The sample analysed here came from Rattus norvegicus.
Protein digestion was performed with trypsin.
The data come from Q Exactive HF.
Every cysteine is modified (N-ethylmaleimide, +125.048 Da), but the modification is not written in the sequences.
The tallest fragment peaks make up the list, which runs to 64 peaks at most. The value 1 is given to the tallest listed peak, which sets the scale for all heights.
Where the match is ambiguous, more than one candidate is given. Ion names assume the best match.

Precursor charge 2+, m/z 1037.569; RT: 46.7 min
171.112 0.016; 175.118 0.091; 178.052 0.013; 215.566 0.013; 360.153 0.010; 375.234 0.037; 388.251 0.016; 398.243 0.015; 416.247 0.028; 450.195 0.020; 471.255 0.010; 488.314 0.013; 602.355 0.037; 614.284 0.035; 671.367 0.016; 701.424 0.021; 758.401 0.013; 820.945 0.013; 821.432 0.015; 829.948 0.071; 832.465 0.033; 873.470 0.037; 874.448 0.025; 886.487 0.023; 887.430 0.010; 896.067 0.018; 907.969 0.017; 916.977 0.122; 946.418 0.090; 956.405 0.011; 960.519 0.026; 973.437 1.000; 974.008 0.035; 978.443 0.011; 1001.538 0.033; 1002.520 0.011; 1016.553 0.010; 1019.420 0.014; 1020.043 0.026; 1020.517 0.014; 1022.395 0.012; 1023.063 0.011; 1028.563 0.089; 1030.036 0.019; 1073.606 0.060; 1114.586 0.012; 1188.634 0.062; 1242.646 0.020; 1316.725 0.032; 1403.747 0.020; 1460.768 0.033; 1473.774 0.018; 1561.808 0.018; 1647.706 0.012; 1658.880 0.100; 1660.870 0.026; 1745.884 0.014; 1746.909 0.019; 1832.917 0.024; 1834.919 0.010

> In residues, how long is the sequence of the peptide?
Residue count: 19.

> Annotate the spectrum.
175.118 [y1 +R] | 375.234 [y3 +SL] | 488.314 [y4 +I] | 602.355 [y5 +N] | 701.424 [y6 +V] | 832.465 [y7 +M] | 960.519 [y8 +Q] | 1073.606 [y9 +L] | 1188.634 [y10 +D] | 1316.725 [y11 +K] | 1403.747 [y12 +S] | 1460.768 [y13 +G] | 1561.808 [y14 +T] | 1658.880 [y15 +P] | 829.948 [y15^2+] | 1745.884 [y16 +S] | 873.470 [y16^2+] | 1832.917 [y17 +S] | 916.977 [y17^2+] | 416.247 [b4] | 671.367 [b7 +PTG] | 758.401 [b8 +S] | 886.487 [b9 +K] | 1001.538 [b10 +D] | 1114.586 [b11 +L] | 1242.646 [b12 +Q] | 820.945 [y15-H2O^2+] | 821.432 [y15-NH3^2+] | 907.969 [y17-H2O^2+] | 398.243 [b4-H2O] | 388.251 [a4] | 1028.563 [p-H2O^2+] | 471.255 [int PTGSK]

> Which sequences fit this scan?
KISSPTGSKDLQMVNISLR [almost certain, 99%]

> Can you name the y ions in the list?
y1, y3, y4, y5, y6, y7, y8, y9, y10, y11, y12, y13, y14, y15, y16 and y17.

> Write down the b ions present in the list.
b4, b7, b8, b9, b10, b11 and b12.

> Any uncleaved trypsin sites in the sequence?
2 left uncut: after K1 and K9.

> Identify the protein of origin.
Prohibitin-2 (Phb2, Q5XIH7), residues 89 to 107.